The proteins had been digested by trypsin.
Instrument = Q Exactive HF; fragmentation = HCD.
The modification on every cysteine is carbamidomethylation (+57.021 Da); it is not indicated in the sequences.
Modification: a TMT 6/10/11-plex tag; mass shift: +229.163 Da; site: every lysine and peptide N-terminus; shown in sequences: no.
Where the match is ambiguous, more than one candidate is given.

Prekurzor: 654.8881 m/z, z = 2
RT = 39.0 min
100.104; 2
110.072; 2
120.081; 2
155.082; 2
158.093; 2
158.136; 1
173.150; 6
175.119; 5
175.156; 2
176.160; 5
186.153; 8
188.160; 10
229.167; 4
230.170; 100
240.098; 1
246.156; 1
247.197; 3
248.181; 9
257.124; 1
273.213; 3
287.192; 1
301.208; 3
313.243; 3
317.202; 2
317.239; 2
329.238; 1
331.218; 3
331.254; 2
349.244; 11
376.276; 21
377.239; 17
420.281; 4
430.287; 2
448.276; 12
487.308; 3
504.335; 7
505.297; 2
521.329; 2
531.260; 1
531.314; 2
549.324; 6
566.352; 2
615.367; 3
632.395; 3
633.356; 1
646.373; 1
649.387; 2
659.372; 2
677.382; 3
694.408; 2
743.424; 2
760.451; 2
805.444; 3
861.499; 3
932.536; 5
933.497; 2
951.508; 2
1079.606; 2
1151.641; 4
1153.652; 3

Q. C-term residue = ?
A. Lysine, K.

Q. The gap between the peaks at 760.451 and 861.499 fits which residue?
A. The step is 101.048; threonine (T) has residue mass 101.048 and matches it.

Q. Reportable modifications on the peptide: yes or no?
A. None.

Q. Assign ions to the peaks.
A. y1 +K (376.276); y2 +Q (504.335); y3 +Q (632.395); y4 +Q (760.451); y5 +T (861.499); y6 +A (932.536); b1 +F (377.239); b2 +A (448.276); b3 +T (549.324); b4 +Q (677.382); b5 +Q (805.444); b6 +Q (933.497); y2-NH3 (487.308); y3-NH3 (615.367); y4-NH3 (743.424); b3-H2O (531.314); b4-H2O (659.372); a1 (349.244); a2 (420.281); a3 (521.329); a4 (649.387); precursor-NH3²⁺ (646.373); immonium F (120.081); tag ion (230.170)

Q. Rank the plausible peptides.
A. FATQQQK, 0.99

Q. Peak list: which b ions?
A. b1, b2, b3, b4, b5 and b6.

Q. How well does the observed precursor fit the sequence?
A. Using the theoretical m/z of 654.8874, one obtains an error of +1.0 ppm.

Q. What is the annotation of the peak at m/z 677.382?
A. mz=677.382; ion=b4; description=the first 4 residues (FATQ), charge 1+